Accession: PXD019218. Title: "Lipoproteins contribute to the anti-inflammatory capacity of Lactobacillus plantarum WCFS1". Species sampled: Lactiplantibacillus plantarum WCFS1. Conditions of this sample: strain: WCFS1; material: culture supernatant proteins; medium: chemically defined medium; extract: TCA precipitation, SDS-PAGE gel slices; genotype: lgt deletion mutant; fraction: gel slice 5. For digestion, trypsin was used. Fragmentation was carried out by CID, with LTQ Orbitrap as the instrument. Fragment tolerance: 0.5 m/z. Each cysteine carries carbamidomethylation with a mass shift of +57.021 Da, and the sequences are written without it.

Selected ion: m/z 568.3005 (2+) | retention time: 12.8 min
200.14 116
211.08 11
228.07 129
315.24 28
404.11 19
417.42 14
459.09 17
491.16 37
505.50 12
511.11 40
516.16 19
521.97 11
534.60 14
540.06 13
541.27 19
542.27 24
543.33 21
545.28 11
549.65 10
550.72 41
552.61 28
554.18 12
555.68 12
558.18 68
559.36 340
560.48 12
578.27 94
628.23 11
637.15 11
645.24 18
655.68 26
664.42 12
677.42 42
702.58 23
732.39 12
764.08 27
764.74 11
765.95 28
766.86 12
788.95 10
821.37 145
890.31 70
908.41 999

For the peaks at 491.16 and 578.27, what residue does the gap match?
Measured gap 87.11 versus residue mass 87.03: a match to serine (S).

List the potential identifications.
NISGSVSSGTVK [confident, 99%]

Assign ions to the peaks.
a2 200.14, b2 228.07, b3 315.24, y5 491.16, b6 558.18, precursor-H2O 2+ 559.36, y6 578.27, y7 677.42, y9 821.37, b10 890.31, y10 908.41